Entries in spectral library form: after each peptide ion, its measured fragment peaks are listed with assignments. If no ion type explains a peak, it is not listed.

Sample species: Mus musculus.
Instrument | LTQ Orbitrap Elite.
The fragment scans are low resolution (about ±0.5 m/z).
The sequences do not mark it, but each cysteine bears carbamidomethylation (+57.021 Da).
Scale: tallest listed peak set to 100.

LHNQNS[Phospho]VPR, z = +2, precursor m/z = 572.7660
234.12	6	b2-17
251.17	25	b2
272.18	17	y2
371.23	6	y3
467.28	20	y8-98(2+)
493.44	8	b4
563.46	100	prec-18(2+)
682.27	9	y6-98
775.35	20	b7-98
776.34	6	b7-98 M+1
796.35	38	y7-98
797.37	14	y7-98 M+1
894.35	21	y7
895.32	8	y7 M+1
Reliability: 99%